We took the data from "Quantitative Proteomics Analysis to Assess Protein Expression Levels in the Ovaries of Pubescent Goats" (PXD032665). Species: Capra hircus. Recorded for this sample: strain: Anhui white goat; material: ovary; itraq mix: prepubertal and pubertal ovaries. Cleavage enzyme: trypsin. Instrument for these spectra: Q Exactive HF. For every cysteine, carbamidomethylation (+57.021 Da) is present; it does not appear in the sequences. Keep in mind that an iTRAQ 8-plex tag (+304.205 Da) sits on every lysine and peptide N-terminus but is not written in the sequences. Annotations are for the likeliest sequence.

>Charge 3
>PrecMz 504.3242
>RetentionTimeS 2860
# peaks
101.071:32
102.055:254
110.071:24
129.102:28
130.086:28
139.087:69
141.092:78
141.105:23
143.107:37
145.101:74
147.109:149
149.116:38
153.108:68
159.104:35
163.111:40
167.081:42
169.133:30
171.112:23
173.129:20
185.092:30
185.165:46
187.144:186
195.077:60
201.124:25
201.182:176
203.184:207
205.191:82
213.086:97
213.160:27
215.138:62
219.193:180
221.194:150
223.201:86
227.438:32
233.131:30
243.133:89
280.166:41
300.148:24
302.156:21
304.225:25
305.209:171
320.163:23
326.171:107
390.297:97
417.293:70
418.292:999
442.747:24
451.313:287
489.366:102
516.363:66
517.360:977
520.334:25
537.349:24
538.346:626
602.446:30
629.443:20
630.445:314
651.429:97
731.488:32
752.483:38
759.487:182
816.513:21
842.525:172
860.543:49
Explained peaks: Imm-E = 102.055 | internal-LS-CO = 173.129 | internal-VL-CO = 185.165 | internal-TL-CO = 187.144 | internal-LS = 201.124 | internal-VL = 213.160 | internal-TL = 215.138 | internal-LE = 243.133 | cleaved tag = 305.209 | a1 = 390.297 | b1 = 418.292 | y1 = 451.313 | a2 = 489.366 | b2 = 517.360 | y2-H2O = 520.334 | y2 = 538.346 | a3 = 602.446 | b3 = 630.445 | y3 = 651.429 | a4 = 731.488 | y4 = 752.483 | b4 = 759.487 | b5-H2O = 842.525 | b5 = 860.543
Leading candidate: LVLETLSK
Estimated probability: 99%
Lower-ranked matches: none in contention
Mods: only the fixed ones; Theoretical neutral mass: 1509.9592 Da; Error: -5.5 ppm; Share of listed intensity explained: 67%; Cleavages seen: 7 of 7; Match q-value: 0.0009; Neutral mass: 1509.951 Da